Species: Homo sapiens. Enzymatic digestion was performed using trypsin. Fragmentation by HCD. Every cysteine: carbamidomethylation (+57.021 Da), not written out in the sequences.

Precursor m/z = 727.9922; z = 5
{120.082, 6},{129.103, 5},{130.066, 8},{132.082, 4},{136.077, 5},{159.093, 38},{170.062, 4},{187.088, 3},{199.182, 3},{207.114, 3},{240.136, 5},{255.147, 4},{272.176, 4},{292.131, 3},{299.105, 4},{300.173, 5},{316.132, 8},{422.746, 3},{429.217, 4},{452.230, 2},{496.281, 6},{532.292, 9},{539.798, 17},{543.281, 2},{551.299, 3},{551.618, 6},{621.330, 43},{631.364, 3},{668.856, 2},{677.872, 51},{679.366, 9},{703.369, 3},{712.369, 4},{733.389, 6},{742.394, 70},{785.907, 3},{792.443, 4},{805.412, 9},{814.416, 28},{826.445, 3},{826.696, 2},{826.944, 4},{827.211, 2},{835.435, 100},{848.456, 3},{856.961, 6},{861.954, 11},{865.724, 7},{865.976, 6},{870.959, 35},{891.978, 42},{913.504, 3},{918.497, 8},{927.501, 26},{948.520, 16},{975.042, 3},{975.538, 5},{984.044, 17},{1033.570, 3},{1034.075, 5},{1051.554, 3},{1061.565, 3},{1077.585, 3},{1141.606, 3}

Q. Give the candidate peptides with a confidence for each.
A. EKKFSTKSDVWSFGILLWEIYSFGRVPYPR [99%]

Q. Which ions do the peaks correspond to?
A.
F immonium 120.082
Y immonium 136.077
W immonium 159.093
b2-H2O 240.136
y2-NH3 255.147
y2 272.176
int. SFG 292.131
int. LW 300.173
int. WE 316.132
y7²⁺ 422.746
int. LWE 429.217
y8²⁺ 496.281
y4 532.292
y9²⁺ 539.798
b14³⁺ 543.281
y10²⁺ 621.330
y5 631.364
b11²⁺ 668.856
y11²⁺ 677.872
b12-H2O²⁺ 703.369
b12²⁺ 712.369
y12-H2O²⁺ 733.389
y12²⁺ 742.394
b13²⁺ 785.907
b14-H2O²⁺ 805.412
b14²⁺ 814.416
y13²⁺ 835.435
b15-H2O²⁺ 861.954
b15²⁺ 870.959
y14²⁺ 891.978
b16²⁺ 927.501
y15²⁺ 948.520
b17-H2O²⁺ 975.042
b17-NH3²⁺ 975.538
b17²⁺ 984.044
y17²⁺ 1033.570
y17²⁺ isotope 1034.075
b9 1051.554
y9-NH3 1061.565
b19²⁺ 1141.606

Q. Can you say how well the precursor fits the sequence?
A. Against the calculated m/z of 727.9868, the error is +7.4 ppm.

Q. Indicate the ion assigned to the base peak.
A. m/z 835.435, ion y13²⁺, the last 13 residues (WEIYSFGRVPYPR), charge 2+.